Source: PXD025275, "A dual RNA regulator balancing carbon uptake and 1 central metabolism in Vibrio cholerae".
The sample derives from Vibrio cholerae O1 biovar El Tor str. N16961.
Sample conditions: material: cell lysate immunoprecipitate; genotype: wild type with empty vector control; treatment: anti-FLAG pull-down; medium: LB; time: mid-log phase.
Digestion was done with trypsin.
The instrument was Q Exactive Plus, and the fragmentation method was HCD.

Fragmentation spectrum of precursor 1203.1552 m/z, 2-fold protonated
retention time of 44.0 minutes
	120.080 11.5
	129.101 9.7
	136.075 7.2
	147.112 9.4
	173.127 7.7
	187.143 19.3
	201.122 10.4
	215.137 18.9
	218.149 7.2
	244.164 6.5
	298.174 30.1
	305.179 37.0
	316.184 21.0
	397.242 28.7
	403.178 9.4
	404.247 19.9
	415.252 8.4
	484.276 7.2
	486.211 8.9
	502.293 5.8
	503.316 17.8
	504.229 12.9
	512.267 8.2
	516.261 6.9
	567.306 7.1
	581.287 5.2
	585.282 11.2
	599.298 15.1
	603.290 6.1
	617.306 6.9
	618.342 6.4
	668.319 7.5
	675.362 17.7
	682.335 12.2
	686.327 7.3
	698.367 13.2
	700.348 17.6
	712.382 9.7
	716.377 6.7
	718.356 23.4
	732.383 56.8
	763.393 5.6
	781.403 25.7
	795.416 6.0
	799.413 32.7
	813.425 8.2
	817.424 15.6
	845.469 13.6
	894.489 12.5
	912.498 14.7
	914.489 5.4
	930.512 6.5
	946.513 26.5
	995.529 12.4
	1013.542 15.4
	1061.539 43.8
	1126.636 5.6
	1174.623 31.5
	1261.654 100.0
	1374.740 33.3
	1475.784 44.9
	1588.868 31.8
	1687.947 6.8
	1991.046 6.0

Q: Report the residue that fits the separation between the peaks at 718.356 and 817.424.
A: With a residue mass of 99.068, valine (V) matches the gap of 99.068.

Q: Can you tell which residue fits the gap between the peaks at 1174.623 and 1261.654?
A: The distance between the peaks is 87.031, which fits the residue mass of serine (S), 87.032.

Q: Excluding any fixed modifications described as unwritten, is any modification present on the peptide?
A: No, none.

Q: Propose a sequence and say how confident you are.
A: TITVSTDVLTLSIDTLGGDVVSAK
Match probability: 95%

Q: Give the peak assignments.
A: 147.112: y(1), 218.149: y(2), 305.179: y(3), 404.247: y(4), 503.316: y(5), 618.342: y(6), 675.362: y(7), 732.383: y(8), 845.469: y(9), 946.513: y(10), 1061.539: y(11), 1174.623: y(12), 1261.654: y(13), 1374.740: y(14), 1475.784: y(15), 1588.868: y(16), 1687.947: y(17), 1991.046: y(20), 215.137: b(2), 316.184: b(3), 415.252: b(4), 718.356: b(7), 817.424: b(8), 930.512: b(9), 129.101: y(1)-H2O, 201.122: y(2)-NH3, 298.174: b(3)-H2O, 397.242: b(4)-H2O, 484.276: b(5)-H2O, 700.348: b(7)-H2O, 799.413: b(8)-H2O, 912.498: b(9)-H2O, 1013.542: b(10)-H2O, 1126.636: b(11)-H2O, 187.143: a(2), 403.178: internal-VSTD

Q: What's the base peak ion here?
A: The m/z 1261.654 peak is y(13), meaning the last 13 residues (SIDTLGGDVVSAK), charge 1+.

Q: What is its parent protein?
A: Membrane protein insertase YidC (yidC, Q9KVY4), residues 66 to 89.

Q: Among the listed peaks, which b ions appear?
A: b2, b3, b4, b7, b8 and b9.